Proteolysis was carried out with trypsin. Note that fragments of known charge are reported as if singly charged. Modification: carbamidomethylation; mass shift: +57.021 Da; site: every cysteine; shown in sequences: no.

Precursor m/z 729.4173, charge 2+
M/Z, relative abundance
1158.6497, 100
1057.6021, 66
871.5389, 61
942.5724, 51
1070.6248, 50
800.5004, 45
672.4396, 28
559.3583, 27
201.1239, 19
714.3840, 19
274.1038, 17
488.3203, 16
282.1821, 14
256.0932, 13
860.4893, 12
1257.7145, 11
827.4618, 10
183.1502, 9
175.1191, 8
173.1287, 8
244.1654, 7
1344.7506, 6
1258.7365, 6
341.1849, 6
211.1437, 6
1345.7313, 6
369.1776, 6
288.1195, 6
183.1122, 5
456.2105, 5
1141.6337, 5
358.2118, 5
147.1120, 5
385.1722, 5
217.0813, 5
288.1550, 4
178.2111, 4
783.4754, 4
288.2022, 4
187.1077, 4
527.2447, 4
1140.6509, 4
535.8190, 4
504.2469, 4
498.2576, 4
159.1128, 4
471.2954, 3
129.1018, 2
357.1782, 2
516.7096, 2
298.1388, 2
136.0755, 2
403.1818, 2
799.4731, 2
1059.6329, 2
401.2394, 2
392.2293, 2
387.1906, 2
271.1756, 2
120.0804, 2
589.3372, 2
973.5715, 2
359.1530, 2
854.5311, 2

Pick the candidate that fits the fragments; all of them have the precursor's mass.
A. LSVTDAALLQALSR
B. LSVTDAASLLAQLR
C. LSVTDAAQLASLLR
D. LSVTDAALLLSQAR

C: LSVTDAAQLASLLR. b and y ions that find a matching peak: 10 for A, 11 for B, 14 for C and 10 for D.

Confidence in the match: 99%
Peak identities:
175.1191	y1
288.2022	y2
488.3203	y4
559.3583	y5
672.4396	y6
800.5004	y7
871.5389	y8
942.5724	y9
1057.6021	y10
1158.6497	y11
1257.7145	y12
1344.7506	y13
201.1239	b2
401.2394	b4
271.1756	y2-NH3
471.2954	y4-NH3
783.4754	y7-NH3
1141.6337	y11-NH3
183.1122	b2-H2O
282.1821	b3-H2O
498.2576	b5-H2O
173.1287	a2
159.1128	internal SV-CO
187.1077	internal SV
217.0813	internal TD
288.1195	internal TDA
288.1550	internal SVT
387.1906	internal VTDA
403.1818	internal SVTD